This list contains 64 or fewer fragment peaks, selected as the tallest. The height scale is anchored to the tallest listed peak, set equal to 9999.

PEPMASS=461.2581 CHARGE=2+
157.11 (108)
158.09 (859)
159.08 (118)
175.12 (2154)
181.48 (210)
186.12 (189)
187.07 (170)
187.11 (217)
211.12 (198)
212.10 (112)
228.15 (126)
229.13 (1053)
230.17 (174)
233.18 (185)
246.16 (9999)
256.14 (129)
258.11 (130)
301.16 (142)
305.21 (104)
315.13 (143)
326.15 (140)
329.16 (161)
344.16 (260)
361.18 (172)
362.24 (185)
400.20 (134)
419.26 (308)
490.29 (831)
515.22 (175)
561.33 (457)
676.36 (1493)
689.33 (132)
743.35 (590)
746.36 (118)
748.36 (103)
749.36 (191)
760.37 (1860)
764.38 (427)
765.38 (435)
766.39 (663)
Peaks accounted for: y2 246.16; y1 175.12; b5 676.36; y2-NH3 229.13; y1-NH3 158.09; b3 490.29; b4 561.33; b2 419.26; y3-NH3 344.16; b1 362.24; y3 361.18; internal AD 187.07; internal GAAD 315.13; internal AAD 258.11; y2-H2O 228.15; internal AD-CO 159.08; y1-H2O 157.11; cleaved tag 305.21
Top hit: (tmtpro)-GGAADAR (confidence 0.99)
Chemical formula: C31[13C]7H65N11[15N]2O13; Calculated mass: 920.5000 Da; Error: +1.7 ppm; Measured neutral mass: 920.502 Da

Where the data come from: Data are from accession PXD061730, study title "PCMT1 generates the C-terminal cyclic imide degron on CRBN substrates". Species in the dataset: Homo sapiens and Mus musculus. Recorded for this sample: run type: fraction series; material: hippocampus; tmt channels: wild type and Crbn knockout mice (4 each); fraction: 4. The protease used was trypsin. The instrument was Orbitrap Eclipse, and the fragmentation method was HCD.